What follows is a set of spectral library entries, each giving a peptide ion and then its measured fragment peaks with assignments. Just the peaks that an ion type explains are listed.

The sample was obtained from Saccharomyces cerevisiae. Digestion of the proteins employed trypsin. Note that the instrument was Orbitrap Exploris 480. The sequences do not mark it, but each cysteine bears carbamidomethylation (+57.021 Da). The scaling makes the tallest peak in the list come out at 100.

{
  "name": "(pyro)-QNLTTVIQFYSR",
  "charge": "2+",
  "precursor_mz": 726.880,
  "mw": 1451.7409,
  "data": [[1114.594,16,"y9"],[1013.543,61,"y8"],[912.495,54,"y7"],[813.424,100,"y6"],[700.342,68,"y5"],[683.318,7,"y5-NH3"],[682.328,5,"y5-H2O"],[622.312,20,"b6-H2O"],[572.281,28,"y4"],[523.252,29,"b5-H2O"],[440.215,19,"b4"],[425.216,14,"y3"],[423.191,6,"b4-NH3"],[422.205,13,"b4-H2O"],[339.166,23,"b3"],[311.172,16,"a3"],[262.151,15,"y2"],[245.126,5,"y2-NH3"],[226.081,5,"b2"],[201.123,6,"TV internal"],[175.120,8,"y1"],[136.076,10,"Imm-Y"],[120.081,14,"Imm-F"]]
}
Chance of being right: 0.99

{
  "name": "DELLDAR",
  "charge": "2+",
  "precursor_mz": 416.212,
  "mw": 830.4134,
  "data": [[716.397,3,"y6"],[587.351,72,"y5"],[474.267,53,"y4"],[361.182,36,"y3"],[358.164,5,"b3"],[342.200,4,"LLD internal"],[246.156,100,"y2"],[245.077,61,"b2"],[229.126,4,"y2-NH3"],[217.082,73,"a2"],[175.119,24,"y1"],[158.093,9,"y1-NH3"],[112.087,4,"Imm-R-NH3"],[102.055,9,"Imm-E"]]
}
Chance of being right: 0.99

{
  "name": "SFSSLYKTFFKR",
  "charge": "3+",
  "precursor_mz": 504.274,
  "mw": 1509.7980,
  "data": [[989.559,20,"y7"],[826.499,23,"y6"],[712.383,3,"y11(2+)"],[698.397,27,"y5"],[638.855,29,"y10(2+)"],[597.351,5,"y4"],[595.340,11,"y9(2+)"],[495.281,9,"y7(2+)"],[450.282,4,"y3"],[413.751,4,"y6(2+)"],[292.165,5,"YK internal"],[235.107,11,"b2"],[217.097,6,"b2-H2O"],[207.113,57,"a2"],[201.124,6,"SL internal"],[175.119,18,"y1"],[173.128,4,"SL-CO internal"],[136.076,8,"Imm-Y"],[120.081,100,"Imm-F"]]
}
Chance of being right: 0.99

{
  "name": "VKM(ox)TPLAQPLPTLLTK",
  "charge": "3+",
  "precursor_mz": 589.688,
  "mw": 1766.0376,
  "data": [[993.597,8,"y9-NH3"],[885.487,21,"b8"],[882.566,69,"y8"],[757.423,12,"b7"],[672.431,100,"y6"],[668.373,6,"b6-H2O"],[654.419,6,"y6-H2O"],[476.250,7,"b4"],[434.239,12,"b8-H2O(2+)"],[425.276,10,"LPTL internal"],[410.239,6,"PLAQ internal"],[379.219,6,"b7(2+)"],[361.248,6,"y3"],[336.715,6,"y6(2+)"],[287.159,7,"b5(2+)"],[248.161,9,"y2"],[211.144,15,"b2-NH3"],[200.104,14,"AQ internal"],[199.108,11,"TP internal"],[147.114,10,"y1"],[129.103,28,"y1-H2O"],[101.071,26,"Imm-Q"]]
}
Chance of being right: 0.99